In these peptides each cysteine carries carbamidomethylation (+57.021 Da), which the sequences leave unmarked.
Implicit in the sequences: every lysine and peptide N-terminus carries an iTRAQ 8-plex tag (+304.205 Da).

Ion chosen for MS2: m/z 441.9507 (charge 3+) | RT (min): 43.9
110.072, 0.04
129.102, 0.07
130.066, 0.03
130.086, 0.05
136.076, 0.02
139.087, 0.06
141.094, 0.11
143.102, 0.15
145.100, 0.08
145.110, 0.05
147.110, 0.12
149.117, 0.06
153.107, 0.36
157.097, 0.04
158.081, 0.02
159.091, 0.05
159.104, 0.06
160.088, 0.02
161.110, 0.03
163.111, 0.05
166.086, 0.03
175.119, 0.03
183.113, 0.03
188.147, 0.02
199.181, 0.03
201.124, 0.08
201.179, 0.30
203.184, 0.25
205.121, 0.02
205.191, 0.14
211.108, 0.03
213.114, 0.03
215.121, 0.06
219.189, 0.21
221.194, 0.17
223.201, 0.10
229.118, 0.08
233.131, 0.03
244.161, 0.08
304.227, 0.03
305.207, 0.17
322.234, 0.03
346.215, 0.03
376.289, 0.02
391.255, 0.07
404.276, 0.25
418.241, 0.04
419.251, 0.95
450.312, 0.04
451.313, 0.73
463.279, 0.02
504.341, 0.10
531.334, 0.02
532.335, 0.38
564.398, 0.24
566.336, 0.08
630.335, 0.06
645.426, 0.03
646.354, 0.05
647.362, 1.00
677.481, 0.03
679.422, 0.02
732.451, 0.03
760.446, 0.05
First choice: GGLDLLK
Probability correct: 90%
PTMs: only the fixed ones; Molecular formula: C46[13C]14H106N14[15N]2O16; Bond coverage: 5 of 6; Neutral mass: 1322.830 Da; Stretches of unproven order: G1-G2
Fragment annotation: {"y1 +K": 451.313, "y2 +L": 564.398, "y3 +L": 677.481, "b2 +GG": 419.251, "b3 +L": 532.335, "b4 +D": 647.362, "b5 +L": 760.446, "a2": 391.255, "a3": 504.341, "a5": 732.451, "internal LD": 229.118}

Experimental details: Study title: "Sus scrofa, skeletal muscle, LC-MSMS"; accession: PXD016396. Sample origin: Sus scrofa domesticus. Sample details: run type: fraction series; strain: Duroc x Landrace x Large White crossbred; material: longissimus dorsi skeletal muscle; multiplexed diets: control (1.31% lysine), lysine deficiency (0.83% lysine), lysine rescue, pooled reference; fraction: 14. The digestion used trypsin. MS/MS on Orbitrap Fusion, fragmentation by HCD.